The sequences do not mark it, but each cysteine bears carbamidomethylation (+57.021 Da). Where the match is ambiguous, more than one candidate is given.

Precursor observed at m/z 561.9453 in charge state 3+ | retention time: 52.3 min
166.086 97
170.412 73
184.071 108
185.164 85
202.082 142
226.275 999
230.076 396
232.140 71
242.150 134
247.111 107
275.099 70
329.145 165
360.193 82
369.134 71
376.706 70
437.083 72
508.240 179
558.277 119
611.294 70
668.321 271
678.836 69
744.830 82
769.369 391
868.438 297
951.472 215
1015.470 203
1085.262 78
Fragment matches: 232.140 y2; 611.294 y6; 668.321 y7; 769.369 y8; 868.438 y9; 1015.470 y10; 508.240 y10++; 230.076 b2; 329.145 b3; 951.472 y10-CH4SO; 202.082 a2; 242.150 GAL internal; 247.111 VM(ox) internal; 360.193 LVM(ox) internal
Likeliest peptide: NDVGALVM(ox)VTGGHNAGR (almost certain, 99%)
Modifications: oxidation on M8 | Theoretical neutral mass: 1682.8159 Da | Precursor error: -1.1 ppm | Order not fixed by the main ion series: N1-D2, G4-V7, G12-A15, G16-R17

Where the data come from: Organisms in this study: Synechocystis sp. PCC 6803 and Chlamydomonas reinhardtii. Experimental condition: extract: co-immunoprecipitation eluate, in-gel trypsin digest. The protease here was trypsin. Fragmentation technique: HCD.